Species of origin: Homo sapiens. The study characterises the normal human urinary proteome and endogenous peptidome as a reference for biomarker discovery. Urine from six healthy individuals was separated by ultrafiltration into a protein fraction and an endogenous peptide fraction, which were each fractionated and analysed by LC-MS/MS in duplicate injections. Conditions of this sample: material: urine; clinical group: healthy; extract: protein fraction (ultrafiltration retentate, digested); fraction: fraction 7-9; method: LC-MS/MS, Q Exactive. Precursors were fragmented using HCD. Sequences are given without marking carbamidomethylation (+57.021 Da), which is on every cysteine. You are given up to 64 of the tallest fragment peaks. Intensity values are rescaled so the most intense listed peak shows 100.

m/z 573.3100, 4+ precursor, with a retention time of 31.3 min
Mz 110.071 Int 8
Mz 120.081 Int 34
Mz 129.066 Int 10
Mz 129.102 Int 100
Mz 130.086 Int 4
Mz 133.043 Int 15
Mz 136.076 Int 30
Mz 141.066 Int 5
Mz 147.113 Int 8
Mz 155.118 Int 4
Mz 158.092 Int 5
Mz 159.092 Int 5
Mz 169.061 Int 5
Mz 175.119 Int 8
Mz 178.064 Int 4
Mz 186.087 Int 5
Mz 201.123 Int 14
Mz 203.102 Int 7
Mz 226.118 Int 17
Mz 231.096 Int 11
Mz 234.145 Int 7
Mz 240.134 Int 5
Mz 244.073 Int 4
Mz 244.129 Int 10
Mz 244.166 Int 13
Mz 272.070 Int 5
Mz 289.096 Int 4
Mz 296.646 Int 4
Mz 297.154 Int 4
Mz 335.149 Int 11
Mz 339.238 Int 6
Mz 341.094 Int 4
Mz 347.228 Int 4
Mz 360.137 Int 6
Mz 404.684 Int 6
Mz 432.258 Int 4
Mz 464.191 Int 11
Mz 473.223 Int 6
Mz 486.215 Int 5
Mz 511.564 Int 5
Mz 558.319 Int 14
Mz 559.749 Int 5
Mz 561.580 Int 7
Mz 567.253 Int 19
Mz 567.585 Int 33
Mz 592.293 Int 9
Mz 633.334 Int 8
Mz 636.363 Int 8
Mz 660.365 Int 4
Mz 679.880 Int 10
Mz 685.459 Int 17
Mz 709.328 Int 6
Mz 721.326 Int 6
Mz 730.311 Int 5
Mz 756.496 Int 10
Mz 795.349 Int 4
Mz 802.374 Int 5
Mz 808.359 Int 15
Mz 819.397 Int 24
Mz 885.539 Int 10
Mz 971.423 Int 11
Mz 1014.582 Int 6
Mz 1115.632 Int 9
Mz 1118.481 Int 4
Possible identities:
  KVFSNGADLSGVTEEAPLKLSK, 0.90
Mods: none
Formula: C101H168N26O34
Calculated mass: 2289.2216 Da
Precursor error: -4.7 ppm
Share of listed intensity explained: 47%
Cleavages seen: 12 of 21
Taxon: Homo sapiens
Precursor neutral mass: 2289.211 Da
Order not fixed by the main ion series: K1-G6, A7-D8, G11-V12, P17-K19
Fragment assignments:
m/z 147.113: y(1)
m/z 234.145: y(2)
m/z 347.228: y(3)
m/z 685.459: y(6)
m/z 756.496: y(7)
m/z 885.539: y(8)
m/z 1014.582: y(9)
m/z 1115.632: y(10)
m/z 558.319: y(10) 2+
m/z 636.363: y(12) 2+
m/z 679.880: y(13) 2+
m/z 633.334: b(6)
m/z 819.397: b(8)
m/z 129.102: y(1)-H2O
m/z 130.086: y(1)-NH3
m/z 802.374: b(8)-NH3
m/z 226.118: int. SGV-H2O
m/z 244.129: int. SGV
m/z 339.238: int. PLK
m/z 360.137: int. TEE
m/z 120.081: imm(F)